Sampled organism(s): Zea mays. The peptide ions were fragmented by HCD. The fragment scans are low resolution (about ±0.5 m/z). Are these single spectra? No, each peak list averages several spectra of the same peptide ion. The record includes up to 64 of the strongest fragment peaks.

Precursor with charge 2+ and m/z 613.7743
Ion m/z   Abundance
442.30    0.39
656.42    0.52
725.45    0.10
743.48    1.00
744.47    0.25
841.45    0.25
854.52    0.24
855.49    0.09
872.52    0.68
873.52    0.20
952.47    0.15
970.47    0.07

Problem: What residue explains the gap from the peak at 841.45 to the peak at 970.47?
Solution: That is a gap of 129.02, so it matches glutamate (E) (residue mass 129.04).

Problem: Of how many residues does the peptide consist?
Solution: It contains 11 residues.

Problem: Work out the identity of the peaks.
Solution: [(841.45, "y7"), (970.47, "y8 +E"), (854.52, "b8"), (442.30, "y4-H3PO4"), (656.42, "y6-H3PO4"), (743.48, "y7-H3PO4"), (872.52, "y8-H3PO4"), (952.47, "y8-H2O"), (744.47, "y7-H3PO4 M+1"), (855.49, "b8 M+1"), (873.52, "y8-H3PO4 M+1")]

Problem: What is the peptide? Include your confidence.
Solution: AGQESTIS(+79.97)PTR - good or AGQEST(+79.97)ISPTR - speculative

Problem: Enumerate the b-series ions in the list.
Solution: b8.

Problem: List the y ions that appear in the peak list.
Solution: y7 and y8.